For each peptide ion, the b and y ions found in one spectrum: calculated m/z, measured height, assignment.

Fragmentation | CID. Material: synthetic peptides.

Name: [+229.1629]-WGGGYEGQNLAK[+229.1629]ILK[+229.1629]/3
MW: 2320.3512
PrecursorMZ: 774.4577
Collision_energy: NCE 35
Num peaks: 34
301.726 4 y3^2
376.276 67 y1
416.250 19 b1
473.271 18 b2
480.355 14 y4^2
489.360 56 y2
515.873 21 y5^2
530.292 9 b3
572.415 26 y6^2
587.314 12 b4
602.444 54 y3
629.437 14 y7^2
693.466 5 y8^2
721.977 88 y9^2
750.377 33 b5
786.498 9 y10^2
860.465 93 b12^2
868.030 5 y11^2
879.420 46 b6
896.540 12 y12^2
917.007 47 b13^2
925.051 16 y13^2
936.441 9 b7
953.562 100 y14^2
959.702 32 y4
973.549 56 b14^2
1030.739 25 y5
1064.500 9 b8
1143.823 4 y6
1178.543 11 b9
1257.866 4 y7
1291.627 7 b10
1362.664 7 b11
1442.946 4 y9

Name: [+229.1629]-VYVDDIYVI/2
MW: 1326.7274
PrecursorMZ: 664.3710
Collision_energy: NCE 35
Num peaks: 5
231.170 18 y2
492.302 18 b2
591.370 9 b3
934.508 45 b6
1097.572 100 b7

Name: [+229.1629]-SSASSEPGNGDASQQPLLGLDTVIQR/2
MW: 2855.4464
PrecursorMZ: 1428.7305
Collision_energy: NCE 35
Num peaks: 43
475.271 6 b3
515.330 2 y4
562.303 10 b4
616.378 43 y5
649.335 9 b5
731.405 10 y6
778.378 64 b6
784.444 1 y14^2
819.962 5 y15^2
844.489 7 y7
875.431 3 b7
877.476 2 y16^2
901.510 34 y8
905.987 3 y17^2
932.452 5 b8
963.008 2 y18^2
991.519 1 y19^2
1014.594 17 y9
1040.045 5 y20^2
1046.495 15 b9
1103.517 9 b10
1104.566 6 y21^2
1127.678 10 y10
1148.082 2 y22^2
1191.598 4 y23^2
1218.544 79 b11
1224.731 100 y11
1227.117 5 y24^2
1270.633 7 y25^2
1289.581 16 b12
1352.790 11 y12
1376.613 12 b13
1480.848 9 y13
1504.671 11 b14
1567.880 19 y14
1632.730 38 b15
1638.917 81 y15
1753.944 4 y16
1810.966 9 y17
1842.867 10 b17
1925.009 6 y18
1955.951 15 b18
1982.030 3 y19

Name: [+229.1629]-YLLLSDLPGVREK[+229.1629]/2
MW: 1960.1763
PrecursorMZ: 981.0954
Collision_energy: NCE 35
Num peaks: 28
376.276 4 y1
393.234 14 b1
505.318 5 y2
506.318 23 b2
514.327 12 y7^2
615.356 6 y9^2
619.402 26 b3
661.419 4 y3
671.898 1 y10^2
728.440 2 y11^2
732.486 18 b4
760.488 1 y4
784.982 3 y12^2
793.461 3 b12^2
817.509 5 y5
819.518 7 b5
914.562 37 y6
934.545 92 b6
1027.646 100 y7
1047.629 15 b7
1142.673 8 y8
1229.705 22 y9
1300.771 2 b10
1342.789 16 y10
1455.873 10 y11
1456.873 6 b11
1568.957 7 y12
1585.915 3 b12

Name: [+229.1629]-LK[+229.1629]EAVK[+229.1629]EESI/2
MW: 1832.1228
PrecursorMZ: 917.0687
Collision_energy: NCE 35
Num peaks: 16
343.254 6 b1
500.334 1 b5^2
678.963 43 b6^2
700.512 17 b2
743.484 75 b7^2
745.945 22 y9^2
808.005 100 b8^2
829.555 46 b3
834.477 28 y5
851.521 69 b9^2
900.592 25 b4
933.545 9 y6
999.660 20 b5
1004.583 26 y7
1133.625 16 y8
1490.883 10 y9

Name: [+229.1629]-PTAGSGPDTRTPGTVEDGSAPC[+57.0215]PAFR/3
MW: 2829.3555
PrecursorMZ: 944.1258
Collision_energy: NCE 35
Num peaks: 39
428.271 2 b2
490.277 2 y4
499.308 3 b3
556.329 2 b4
585.309 4 b10^2
635.833 3 b11^2
643.361 4 b5
700.383 3 b6
747.361 6 y6
763.394 2 b14^2
780.859 2 y15^2
812.928 2 b15^2
818.398 3 y7
831.383 1 y16^2
877.450 8 b16^2
905.430 3 y8
909.434 3 y17^2
912.462 100 b8
959.957 75 y18^2
962.451 48 y9
963.474 15 b18^2
1006.990 3 b19^2
1013.510 1 b9
1042.508 7 b20^2
1065.997 2 y20^2
1077.478 6 y10
1094.508 3 y21^2
1138.024 2 y22^2
1166.535 6 y23^2
1171.050 4 b22^2
1202.053 2 y24^2
1206.521 3 y11
1252.577 3 y25^2
1255.095 1 b24^2
1305.589 2 y12
1328.629 6 b25^2
1463.658 1 y14
1560.711 5 y15
1661.759 2 y16

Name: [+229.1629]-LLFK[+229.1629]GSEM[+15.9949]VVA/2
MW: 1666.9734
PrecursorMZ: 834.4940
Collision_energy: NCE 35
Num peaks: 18
343.254 5 b1
456.338 6 b2
509.347 1 b5^2
552.863 3 b6^2
603.407 9 b3
617.384 27 b7^2
663.370 1 y10^2
690.902 37 b8^2
708.323 58 y7
740.436 69 b9^2
789.970 100 b10^2
960.665 7 b4
1017.686 2 b5
1065.581 3 y8
1104.718 2 b6
1212.650 5 y9
1233.761 3 b7
1325.734 4 y10

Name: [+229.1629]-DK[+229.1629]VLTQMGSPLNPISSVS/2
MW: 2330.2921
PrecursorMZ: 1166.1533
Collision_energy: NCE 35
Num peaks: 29
345.197 2 b1
589.319 9 y6
702.455 4 b2
703.362 3 y7
709.908 8 b9^2
801.523 9 b3
816.446 3 y8
871.997 100 b12^2
913.499 8 y9
914.608 15 b4
920.524 18 b13^2
977.066 40 b14^2
994.058 1 y17^2
1000.531 1 y10
1015.655 7 b5
1020.582 23 b15^2
1057.552 3 y11
1064.098 7 b16^2
1113.632 13 b17^2
1143.714 11 b6
1274.754 15 b7
1316.651 1 y13
1331.776 8 b8
1417.699 2 y14
1418.808 39 b9
1628.945 12 b11
1629.852 12 y16
1742.988 24 b12
1987.109 2 y17

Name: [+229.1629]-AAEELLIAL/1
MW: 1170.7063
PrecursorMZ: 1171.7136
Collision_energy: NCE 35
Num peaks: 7
372.244 1 b2
501.287 5 b3
630.330 17 b4
743.414 37 b5
856.498 89 b6
969.582 100 b7
1040.619 71 b8

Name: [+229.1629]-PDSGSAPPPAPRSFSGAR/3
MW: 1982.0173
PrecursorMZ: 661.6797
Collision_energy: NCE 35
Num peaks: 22
439.236 3 y8^2
442.250 36 b2
523.281 1 y10^2
529.282 3 b3
537.278 1 y5
571.807 4 y11^2
586.303 3 b4
620.333 24 y12^2
624.310 4 y6
673.335 9 b5
680.365 2 b12^2
699.368 3 y14^2
727.879 8 y15^2
744.373 34 b6
771.395 100 y16^2
797.415 1 b14^2
828.908 6 y17^2
841.425 2 b7
869.442 7 b16^2
877.464 24 y8
904.960 22 b17^2
1106.568 2 b10

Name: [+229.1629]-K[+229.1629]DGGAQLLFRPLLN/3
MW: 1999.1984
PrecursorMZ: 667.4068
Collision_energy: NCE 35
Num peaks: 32
246.145 1 y2
294.218 7 b1^2
351.731 100 b2^2
380.242 5 b3^2
408.753 8 b4^2
444.271 18 b5^2
456.282 7 y4
508.300 82 b6^2
564.843 52 b7^2
587.428 7 b1
592.861 3 y10^2
612.383 12 y5
621.372 64 y11^2
649.883 2 y12^2
694.919 14 b9^2
702.455 5 b2
759.451 26 y6
772.969 17 b10^2
816.498 2 b4
821.496 1 b11^2
872.535 19 y7
878.038 16 b12^2
887.535 8 b5
934.580 18 b13^2
985.619 12 y8
1015.594 3 b6
1113.678 4 y9
1128.678 1 b7
1184.715 2 y10
1241.736 2 y11
1298.758 14 y12
1413.785 1 y13

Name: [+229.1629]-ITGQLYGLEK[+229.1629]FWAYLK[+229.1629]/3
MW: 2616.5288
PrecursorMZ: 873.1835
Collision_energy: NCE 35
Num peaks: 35
343.254 16 b1
376.276 35 y1
444.302 9 b2
489.360 22 y2
501.323 6 b3
528.808 1 y6^2
629.382 27 b4
652.423 42 y3
707.437 54 y7^2
723.460 52 y4
742.466 28 b5
771.958 21 y8^2
781.471 70 b10^2
828.500 17 y9^2
855.006 40 b11^2
857.011 17 y10^2
905.529 19 b6
909.540 42 y5
938.542 40 y11^2
948.045 57 b12^2
962.551 16 b7
983.564 76 b13^2
995.084 27 y12^2
1056.608 32 y6
1059.114 9 y13^2
1065.095 51 b14^2
1075.635 13 b8
1087.624 33 y14^2
1121.637 36 b15^2
1138.148 100 y15^2
1204.677 23 b9
1413.866 5 y7
1542.908 3 y8
1713.014 3 y10
1876.077 1 y11

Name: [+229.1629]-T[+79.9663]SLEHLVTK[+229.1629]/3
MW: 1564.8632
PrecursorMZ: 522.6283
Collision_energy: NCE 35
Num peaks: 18
345.242 1 y4^2
376.276 27 y1
411.184 3 b1
413.771 10 y5^2
439.205 75 b5^2
477.323 67 y2
478.292 20 y6^2
495.747 100 b6^2
498.216 6 b2
534.834 1 y7^2
545.281 29 b7^2
576.392 66 y3
578.350 8 y8^2
595.805 9 b8^2
611.300 5 b3
689.476 22 y4
740.343 13 b4
877.402 7 b5

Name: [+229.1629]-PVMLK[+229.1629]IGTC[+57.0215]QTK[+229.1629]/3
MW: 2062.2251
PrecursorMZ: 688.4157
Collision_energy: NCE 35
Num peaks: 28
376.276 64 y1
383.210 3 y4^2
426.291 33 b2
433.734 24 y5^2
477.323 33 y2
514.341 100 b5^2
518.787 9 y7^2
557.332 70 b3
570.883 97 b6^2
599.393 64 b7^2
605.382 30 y3
649.917 42 b8^2
670.416 67 b4
697.416 21 y8^2
729.932 9 b9^2
753.958 52 y9^2
765.413 33 y4
793.962 39 b10^2
819.478 79 y10^2
844.486 39 b11^2
866.460 33 y5
869.012 24 y11^2
923.482 100 y6
1027.674 12 b5
1036.566 45 y7
1140.758 9 b6
1197.779 3 b7
1393.824 3 y8